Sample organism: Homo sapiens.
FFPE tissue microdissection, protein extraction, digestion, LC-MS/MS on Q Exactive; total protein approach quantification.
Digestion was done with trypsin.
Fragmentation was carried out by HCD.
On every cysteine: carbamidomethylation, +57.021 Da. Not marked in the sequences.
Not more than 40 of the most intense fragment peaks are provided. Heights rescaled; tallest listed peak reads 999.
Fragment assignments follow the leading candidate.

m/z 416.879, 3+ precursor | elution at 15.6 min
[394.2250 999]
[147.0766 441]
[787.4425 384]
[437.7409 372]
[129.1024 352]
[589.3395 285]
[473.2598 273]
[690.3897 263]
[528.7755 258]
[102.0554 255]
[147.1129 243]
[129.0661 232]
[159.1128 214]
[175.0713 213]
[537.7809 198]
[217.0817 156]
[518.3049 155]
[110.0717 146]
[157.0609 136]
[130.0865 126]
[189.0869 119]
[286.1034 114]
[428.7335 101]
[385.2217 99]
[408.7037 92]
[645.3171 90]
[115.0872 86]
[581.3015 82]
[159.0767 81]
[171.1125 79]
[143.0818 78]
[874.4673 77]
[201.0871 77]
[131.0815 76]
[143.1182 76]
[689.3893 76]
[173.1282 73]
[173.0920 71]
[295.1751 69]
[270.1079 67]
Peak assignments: 147.1129 y1 +K | 518.3049 y4 +QRS | 589.3395 y5 +A | 295.1751 y5++ | 690.3897 y6 +T | 787.4425 y7 +P | 394.2250 y7++ | 874.4673 y8 +S | 437.7409 y8++ | 473.2598 y9++ +A | 537.7809 y10++ +E | 581.3015 y11++ +S | 175.0713 b2 +SS | 129.1024 y1-H2O | 130.0865 y1-NH3 | 385.2217 y7-H2O++ | 428.7335 y8-H2O++ | 528.7755 y10-H2O++ | 157.0609 b2-H2O | 286.1034 b3-H2O | 147.0766 a2 | 131.0815 int(AS-CO) | 159.0767 int(AS) | 173.0920 int(TA) | 189.0869 int(SE-CO) | 201.0871 int(EA) | 217.0817 int(SE) | 102.0554 immonium E
Leading candidate: SSEASPTAQRSK
Probability correct: 0.99
Other candidates: none close
Share of listed intensity explained: 82%; Protein match: BRCA1-associated protein (BRAP, Q7Z569); Location: 93-104; Protein's organism: Homo sapiens; Precursor neutral mass: 1247.615 Da; Order not fixed by the main ion series: Q9-S11